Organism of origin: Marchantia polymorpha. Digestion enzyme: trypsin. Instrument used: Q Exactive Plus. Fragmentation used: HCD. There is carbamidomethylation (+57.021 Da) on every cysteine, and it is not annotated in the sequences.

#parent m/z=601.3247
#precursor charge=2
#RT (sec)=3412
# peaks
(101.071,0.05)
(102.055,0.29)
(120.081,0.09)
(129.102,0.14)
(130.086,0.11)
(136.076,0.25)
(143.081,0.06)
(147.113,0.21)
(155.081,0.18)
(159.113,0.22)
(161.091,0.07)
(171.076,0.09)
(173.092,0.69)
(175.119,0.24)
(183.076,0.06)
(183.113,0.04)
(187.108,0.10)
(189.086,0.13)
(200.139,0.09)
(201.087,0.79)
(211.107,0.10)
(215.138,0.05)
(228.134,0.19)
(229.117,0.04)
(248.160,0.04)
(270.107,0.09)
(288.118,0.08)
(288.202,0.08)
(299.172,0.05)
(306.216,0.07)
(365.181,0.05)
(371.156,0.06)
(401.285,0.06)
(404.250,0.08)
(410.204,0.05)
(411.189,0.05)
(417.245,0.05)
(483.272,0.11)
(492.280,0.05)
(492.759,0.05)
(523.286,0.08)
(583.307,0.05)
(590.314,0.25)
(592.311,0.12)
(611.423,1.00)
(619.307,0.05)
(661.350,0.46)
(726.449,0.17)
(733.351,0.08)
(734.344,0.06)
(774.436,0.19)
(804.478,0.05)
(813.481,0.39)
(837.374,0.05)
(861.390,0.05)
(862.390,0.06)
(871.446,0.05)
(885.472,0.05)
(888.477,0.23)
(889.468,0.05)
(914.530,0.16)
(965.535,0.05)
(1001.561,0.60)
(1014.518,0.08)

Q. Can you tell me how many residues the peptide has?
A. A total of 12 residues.

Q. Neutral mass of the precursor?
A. The m/z less the proton mass (1.00728), all multiplied by 2, is 1200.635 Da.

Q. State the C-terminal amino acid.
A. K, that is, lysine.

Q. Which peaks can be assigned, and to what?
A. b2 at 201.087, a2 at 173.092, y10 at 1001.561, y7 at 661.350, a1 at 102.055, y6 at 590.314, y9 at 888.477, y1 at 147.113, int(LN) at 228.134, y8 at 774.436, y1-H2O at 129.102, y1-NH3 at 130.086, int(LN-CO) at 200.139, b5-H2O at 523.286, y4 at 404.250, b2-H2O at 183.076, y10-H2O^2+ at 492.280, b4-NH3 at 411.189, b4-H2O at 410.204, int(ALN) at 299.172, y9-NH3 at 871.446

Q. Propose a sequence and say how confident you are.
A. EALNLAGESGIK
Estimated confidence: 99%
Probably co-isolated: AESTSDPILLR (2+, m/z 601.33): y1 at 175.119, b3 at 288.118, y2 at 288.202, y3 at 401.285, y5 at 611.423, y6 at 726.449, y7 at 813.481, y8 at 914.530